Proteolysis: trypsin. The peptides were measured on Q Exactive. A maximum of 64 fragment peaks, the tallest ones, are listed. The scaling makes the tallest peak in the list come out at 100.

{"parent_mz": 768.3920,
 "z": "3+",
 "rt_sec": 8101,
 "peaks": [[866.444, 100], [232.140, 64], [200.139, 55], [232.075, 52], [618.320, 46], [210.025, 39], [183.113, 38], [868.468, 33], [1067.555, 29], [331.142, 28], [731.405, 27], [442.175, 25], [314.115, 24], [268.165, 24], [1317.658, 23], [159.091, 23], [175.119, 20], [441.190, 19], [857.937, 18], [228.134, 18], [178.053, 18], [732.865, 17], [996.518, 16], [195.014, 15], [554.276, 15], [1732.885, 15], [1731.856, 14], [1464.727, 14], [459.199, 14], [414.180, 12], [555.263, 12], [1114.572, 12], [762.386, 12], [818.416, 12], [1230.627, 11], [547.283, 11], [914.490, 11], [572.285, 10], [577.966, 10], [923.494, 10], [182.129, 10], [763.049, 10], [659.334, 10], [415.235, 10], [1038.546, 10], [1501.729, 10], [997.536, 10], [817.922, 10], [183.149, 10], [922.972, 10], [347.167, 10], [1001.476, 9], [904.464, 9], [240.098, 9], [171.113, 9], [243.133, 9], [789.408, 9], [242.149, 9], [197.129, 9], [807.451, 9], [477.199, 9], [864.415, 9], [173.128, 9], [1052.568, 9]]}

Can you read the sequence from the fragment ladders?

Precursor m/z 768.3920, charge 3+, neutral mass 2302.154 Da.

The y ions, taken from the C-terminus, build up from water plus a proton (19.018):
y1 175.119: +156.101 = R
y2 232.140: +57.021 = G
y3 347.167: +115.027 = D
y5 547.283: +200.116 = possibly L/I + S, or T + V
y6 618.320: +71.037 = A
y7 731.405: +113.085 = L/I
y8 868.468: +137.063 = H
y9 996.518: +128.050 = Q
y10 1067.555: +71.037 = A
y11 1230.627: +163.072 = Y
y12 1317.658: +87.031 = S
y13 1464.727: +147.069 = F
Beyond the last y ion, up to the whole peptide (MH+): 838.43 = a stretch that the mass alone does not identify

From the N-terminus, the b series, with one proton (1.007) as its origin:
b2 228.134: +227.127 = possibly A + R, or L/I + N, or Q + V
b3 331.142: +103.008 = C
b4 459.199: +128.057 = Q
b5 572.285: +113.086 = L/I

Across the two ladders, b 572.285 to the complement of y 1464.727: 267.16 = a stretch that the mass alone does not identify

Together the steps give <227.127>CQL<267.16>FSYAQHLA<200.116>DGR, with each open stretch written as its mass. Any L could be I.

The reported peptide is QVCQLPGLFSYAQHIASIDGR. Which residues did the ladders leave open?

The gap of 227.127 is QV, calculated 227.127.
The gap of 267.16 is PGL, calculated 267.158.
The gap of 200.116 is SI, calculated 200.116.
Whole peptide: calculated 2302.153 Da, measured 2302.154.

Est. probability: 99%
Ion assignments: internal GL 171.113, y1 175.119, a2 200.139, b2 228.134, internal CQ 232.075, y2 232.140, internal QL 242.149, internal LPG 268.165, b3-NH3 314.115, b3 331.142, y3 347.167, internal PGLF 415.235, b4-H2O 441.190, b4-NH3 442.175, b4 459.199, y5 547.283, b5-H2O 554.276, b5-NH3 555.263, b5 572.285, y6 618.320, y12++ 659.334, y7 731.405, y13++ 732.865, prec-H2O+++ 762.386, y14++ 789.408, y15++ 817.922, y16-NH3++ 857.937, y16++ 866.444, y8 868.468, y17-NH3++ 914.490, y17++ 922.972, y9 996.518, y10 1067.555, y11 1230.627, y12 1317.658, y13 1464.727, y16 1731.856